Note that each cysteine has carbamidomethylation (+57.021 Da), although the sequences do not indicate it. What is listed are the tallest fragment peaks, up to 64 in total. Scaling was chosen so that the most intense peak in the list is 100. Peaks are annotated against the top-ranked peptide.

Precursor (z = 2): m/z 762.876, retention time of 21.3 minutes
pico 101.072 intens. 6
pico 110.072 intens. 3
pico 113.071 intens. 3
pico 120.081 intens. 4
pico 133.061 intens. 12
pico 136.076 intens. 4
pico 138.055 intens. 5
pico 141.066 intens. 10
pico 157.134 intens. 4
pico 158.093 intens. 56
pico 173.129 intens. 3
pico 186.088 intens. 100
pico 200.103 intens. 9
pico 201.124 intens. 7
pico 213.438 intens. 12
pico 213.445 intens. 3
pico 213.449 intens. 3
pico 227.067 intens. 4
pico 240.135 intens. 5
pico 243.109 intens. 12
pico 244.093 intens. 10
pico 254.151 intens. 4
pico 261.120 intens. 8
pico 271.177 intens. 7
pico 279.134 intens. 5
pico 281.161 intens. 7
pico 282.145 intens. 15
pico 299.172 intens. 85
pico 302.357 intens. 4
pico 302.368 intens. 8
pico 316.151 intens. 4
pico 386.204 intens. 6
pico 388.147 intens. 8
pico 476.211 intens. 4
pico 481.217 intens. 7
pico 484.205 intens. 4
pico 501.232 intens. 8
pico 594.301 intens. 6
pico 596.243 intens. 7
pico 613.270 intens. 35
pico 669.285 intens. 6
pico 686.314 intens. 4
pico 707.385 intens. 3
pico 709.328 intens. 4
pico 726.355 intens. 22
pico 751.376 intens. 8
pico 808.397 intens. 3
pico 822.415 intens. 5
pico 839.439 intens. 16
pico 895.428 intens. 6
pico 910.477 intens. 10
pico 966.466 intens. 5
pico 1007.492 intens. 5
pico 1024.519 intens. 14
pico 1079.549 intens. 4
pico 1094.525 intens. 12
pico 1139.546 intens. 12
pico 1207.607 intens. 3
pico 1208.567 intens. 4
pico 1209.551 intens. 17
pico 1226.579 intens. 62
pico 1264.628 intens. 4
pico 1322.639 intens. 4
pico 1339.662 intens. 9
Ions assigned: 133.061 (y_1), 261.120 (y_2), 476.211 (y_5), 613.270 (y_6), 726.355 (y_7), 839.439 (y_8), 910.477 (y_9), 1024.519 (y_10), 1139.546 (y_11), 1226.579 (y_12), 1339.662 (y_13), 186.088 (b_2), 299.172 (b_3), 386.204 (b_4), 501.232 (b_5), 686.314 (b_7), 1264.628 (b_13), 243.109 (y_2-H2O), 244.093 (y_2-NH3), 596.243 (y_6-NH3), 709.328 (y_7-NH3), 822.415 (y_8-NH3), 1007.492 (y_10-NH3), 1208.567 (y_12-H2O), 1209.551 (y_12-NH3), 1322.639 (y_13-NH3), 281.161 (b_3-H2O), 282.145 (b_3-NH3), 484.205 (b_5-NH3), 669.285 (b_7-NH3), 158.093 (a_2), 271.177 (a_3), 173.129 (internal IS-CO), 200.103 (internal AQ), 201.124 (internal IS), 316.151 (internal ISD), 388.147 (internal SDNA), 101.072 (imm(Q)), 110.072 (imm(H))
Possible peptides:
#1 NAISDNAIIHGSAQN | 99%
PTMs: none | Calculated mass: 1523.7328 Da | Bond coverage: 11 of 14 | Specificity: one end was not made by the enzyme

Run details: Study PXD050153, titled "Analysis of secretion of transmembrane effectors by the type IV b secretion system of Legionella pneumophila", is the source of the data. Species: Legionella pneumophila. Digestion protease: trypsin. Precursors were fragmented using HCD; instrument: Q Exactive.